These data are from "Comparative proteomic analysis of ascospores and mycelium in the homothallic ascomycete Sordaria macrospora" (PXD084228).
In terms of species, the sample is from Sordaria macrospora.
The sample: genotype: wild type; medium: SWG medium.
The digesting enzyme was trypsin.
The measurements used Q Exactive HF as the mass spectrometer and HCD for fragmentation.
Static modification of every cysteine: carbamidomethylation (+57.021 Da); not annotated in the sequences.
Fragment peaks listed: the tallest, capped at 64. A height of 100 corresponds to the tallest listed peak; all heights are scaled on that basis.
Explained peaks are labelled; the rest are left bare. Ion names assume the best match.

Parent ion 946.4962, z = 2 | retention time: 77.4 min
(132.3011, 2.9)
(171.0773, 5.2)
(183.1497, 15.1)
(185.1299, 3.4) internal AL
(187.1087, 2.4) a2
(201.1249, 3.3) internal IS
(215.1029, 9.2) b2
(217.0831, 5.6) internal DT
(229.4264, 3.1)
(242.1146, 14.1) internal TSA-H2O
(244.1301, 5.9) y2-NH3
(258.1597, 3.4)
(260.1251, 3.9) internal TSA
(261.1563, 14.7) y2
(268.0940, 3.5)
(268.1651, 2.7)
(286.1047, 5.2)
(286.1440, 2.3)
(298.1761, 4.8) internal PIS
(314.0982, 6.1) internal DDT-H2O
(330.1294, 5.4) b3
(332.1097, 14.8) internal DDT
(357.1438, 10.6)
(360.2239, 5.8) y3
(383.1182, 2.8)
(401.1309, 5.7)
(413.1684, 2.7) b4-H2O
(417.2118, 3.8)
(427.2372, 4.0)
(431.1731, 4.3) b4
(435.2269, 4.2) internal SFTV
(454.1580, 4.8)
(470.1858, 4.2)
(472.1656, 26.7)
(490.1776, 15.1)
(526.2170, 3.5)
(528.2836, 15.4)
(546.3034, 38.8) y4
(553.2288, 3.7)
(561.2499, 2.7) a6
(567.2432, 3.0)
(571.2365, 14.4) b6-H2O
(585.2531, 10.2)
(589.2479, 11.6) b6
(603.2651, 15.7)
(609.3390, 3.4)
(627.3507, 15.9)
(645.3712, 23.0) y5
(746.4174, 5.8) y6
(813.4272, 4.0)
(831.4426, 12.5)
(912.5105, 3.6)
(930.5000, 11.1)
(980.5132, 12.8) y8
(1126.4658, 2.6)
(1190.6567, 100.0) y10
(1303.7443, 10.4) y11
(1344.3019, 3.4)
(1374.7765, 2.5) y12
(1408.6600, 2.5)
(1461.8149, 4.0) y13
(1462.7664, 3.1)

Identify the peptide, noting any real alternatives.
VDDTSALPISFTVWVNK
Chance of being right: 0.99

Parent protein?
Coatomer subunit delta (SMACR_01924, A0A8S8ZHH7), residues 373 to 389.

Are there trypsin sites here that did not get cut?
No missed sites.